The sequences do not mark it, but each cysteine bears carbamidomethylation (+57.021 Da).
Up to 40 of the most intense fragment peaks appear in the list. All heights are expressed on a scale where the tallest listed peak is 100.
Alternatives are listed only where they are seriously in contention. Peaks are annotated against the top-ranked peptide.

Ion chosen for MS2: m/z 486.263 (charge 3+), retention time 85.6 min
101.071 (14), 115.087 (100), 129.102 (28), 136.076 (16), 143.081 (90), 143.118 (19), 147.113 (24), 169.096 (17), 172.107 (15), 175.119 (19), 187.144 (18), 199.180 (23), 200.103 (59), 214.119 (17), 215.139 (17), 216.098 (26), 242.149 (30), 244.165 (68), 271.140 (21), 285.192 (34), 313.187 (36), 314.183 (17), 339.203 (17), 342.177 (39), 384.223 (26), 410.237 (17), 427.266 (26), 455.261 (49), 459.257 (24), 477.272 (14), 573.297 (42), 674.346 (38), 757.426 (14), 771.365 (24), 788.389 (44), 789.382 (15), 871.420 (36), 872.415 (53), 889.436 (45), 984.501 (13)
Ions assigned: 147.113 y1, 244.165 y2, 459.257 y4, 573.297 y5, 674.346 y6, 788.389 y7, 889.436 y8, 143.081 b2, 214.119 b3, 271.140 b4, 342.177 b5, 455.261 b6, 129.102 y1-H2O, 771.365 y7-NH3, 871.420 y8-H2O, 872.415 y8-NH3, 984.501 y9-H2O, 115.087 a2, 314.183 a5, 427.266 a6, 187.144 IT-CO internal, 200.103 AAG internal, 215.139 IT internal, 216.098 TN internal, 242.149 GAL internal, 313.187 AGAL internal, 101.071 Q immonium
Candidate: AAAGALITNTNSQPK
Conf.: 0.99
Also possible: none close
PTMs: none; Calculated mass: 1455.7682 Da; Intensity explained: 80%; Measured neutral mass: 1455.767 Da; Residues the ladder does not order: S12-Q13

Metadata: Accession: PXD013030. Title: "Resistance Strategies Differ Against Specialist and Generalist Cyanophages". Sample conditions: organism: Synechococcus; treatment: cyanophage infection. Digestion of the proteins employed trypsin. Fragmentation by HCD; spectra measured on Q Exactive.